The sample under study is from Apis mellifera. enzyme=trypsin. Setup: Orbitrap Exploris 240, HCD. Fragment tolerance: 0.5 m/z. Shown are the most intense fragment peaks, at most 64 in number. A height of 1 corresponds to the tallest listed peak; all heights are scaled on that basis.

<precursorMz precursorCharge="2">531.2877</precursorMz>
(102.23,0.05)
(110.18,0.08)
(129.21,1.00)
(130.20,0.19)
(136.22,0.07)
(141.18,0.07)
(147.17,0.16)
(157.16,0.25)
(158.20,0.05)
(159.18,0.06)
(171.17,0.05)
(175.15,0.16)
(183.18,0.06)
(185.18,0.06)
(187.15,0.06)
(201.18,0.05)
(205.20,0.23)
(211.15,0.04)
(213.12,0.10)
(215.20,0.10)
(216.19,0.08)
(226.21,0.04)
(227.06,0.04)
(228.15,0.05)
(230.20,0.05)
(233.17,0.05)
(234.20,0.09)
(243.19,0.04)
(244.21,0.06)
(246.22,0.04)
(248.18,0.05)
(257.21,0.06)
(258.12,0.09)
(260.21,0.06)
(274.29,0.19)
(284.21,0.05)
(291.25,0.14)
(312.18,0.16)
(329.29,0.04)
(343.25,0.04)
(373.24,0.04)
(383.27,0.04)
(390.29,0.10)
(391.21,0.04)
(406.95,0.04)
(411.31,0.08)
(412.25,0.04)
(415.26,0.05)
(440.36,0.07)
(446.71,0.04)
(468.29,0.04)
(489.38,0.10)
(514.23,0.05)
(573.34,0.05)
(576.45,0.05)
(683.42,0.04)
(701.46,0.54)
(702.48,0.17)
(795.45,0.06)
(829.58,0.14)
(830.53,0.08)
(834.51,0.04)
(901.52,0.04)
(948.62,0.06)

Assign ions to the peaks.
129.21  y1-18
147.17  y1
205.20  a2
215.20  b2-18
233.17  b2
234.20  y2
274.29  y3-17
291.25  y3
343.25  b3-18
373.24  y4-17
390.29  y4
440.36  b4-18
489.38  y5
573.34  b5
683.42  y7-18
701.46  y7
702.48  y7 isotope
829.58  y8
830.53  y8 isotope

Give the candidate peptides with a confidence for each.
TMKPDVVGSK (99%)

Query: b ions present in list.
b2 and b5.

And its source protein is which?
thioredoxin-dependent peroxiredoxin (LOC409954, A0A7M7G8Z8), residues 179 to 188.

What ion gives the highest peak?
m/z 129.21 is due to y1-18, that is, the last residue (K), charge 1+ after loss of water.